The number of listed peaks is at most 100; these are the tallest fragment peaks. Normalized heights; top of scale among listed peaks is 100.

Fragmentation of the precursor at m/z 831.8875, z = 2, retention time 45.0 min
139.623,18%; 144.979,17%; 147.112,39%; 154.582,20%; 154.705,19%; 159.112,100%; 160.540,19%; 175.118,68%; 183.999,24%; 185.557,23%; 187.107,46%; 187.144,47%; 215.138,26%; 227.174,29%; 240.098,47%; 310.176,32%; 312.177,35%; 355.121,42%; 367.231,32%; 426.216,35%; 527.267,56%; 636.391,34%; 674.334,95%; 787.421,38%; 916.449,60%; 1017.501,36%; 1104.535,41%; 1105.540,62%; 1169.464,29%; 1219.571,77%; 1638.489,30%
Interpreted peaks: a2 159.11; y1 175.12; b2 187.11; y2 312.18; y3 426.22; y4 527.27; y5 674.33; y6 787.42; y7 916.45; y8 1017.50; y9 1104.54; y10 1219.57
Top hit: SVEQDSTELFTNHR
ID confidence: very strong, 99%
Close rivals: none in contention
PTMs: none; Elemental formula: C69H107N21O27; Share of listed intensity explained: 54%; Residues the ladder does not order: S1-V2, E3-Q4

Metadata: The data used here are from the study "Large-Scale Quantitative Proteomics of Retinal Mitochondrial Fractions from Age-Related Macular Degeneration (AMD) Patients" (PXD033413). The sample was sourced from Homo sapiens. Conditions of this sample: material: retinal pigment epithelium, organelle-enriched fraction; clinical group: early AMD (Minnesota Grading System stage 2). The protein sample was treated with trypsin for digestion. These spectra were measured on Orbitrap Fusion Lumos.